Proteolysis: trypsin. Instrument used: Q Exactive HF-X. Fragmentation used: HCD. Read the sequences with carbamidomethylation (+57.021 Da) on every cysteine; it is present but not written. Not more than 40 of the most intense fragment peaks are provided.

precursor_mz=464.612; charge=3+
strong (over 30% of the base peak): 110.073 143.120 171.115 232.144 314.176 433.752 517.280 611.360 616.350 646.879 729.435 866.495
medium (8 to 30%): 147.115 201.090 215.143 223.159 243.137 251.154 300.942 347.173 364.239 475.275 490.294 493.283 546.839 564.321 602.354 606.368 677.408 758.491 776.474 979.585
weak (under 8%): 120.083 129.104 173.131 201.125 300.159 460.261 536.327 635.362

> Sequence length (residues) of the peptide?
It contains 13 residues.

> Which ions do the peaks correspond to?
143.120 is a2 | 232.144 is y2 | 433.752 is y8^2 | 616.350 is y6 | 729.435 is y7 | 646.879 is y12^2 | 171.115 is b2 | 517.280 is y5 | 866.495 is y8 | 110.073 is immonium H | 611.360 is y11^2 | 314.176 is internal AEL | 251.154 is internal IH | 201.090 is internal AE | 490.294 is y9^2 | 602.354 is y11-H2O^2 | 243.137 is internal EL | 364.239 is internal LIH | 493.283 is internal ELIH | 215.143 is internal EL-CO | 546.839 is y10^2 | 223.159 is internal IH-CO | 979.585 is y9 | 776.474 is b7 | 347.173 is y3 | 300.159 is b3 | 460.261 is y4

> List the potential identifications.
#1 VAELIHLVGLDGR, probability 0.99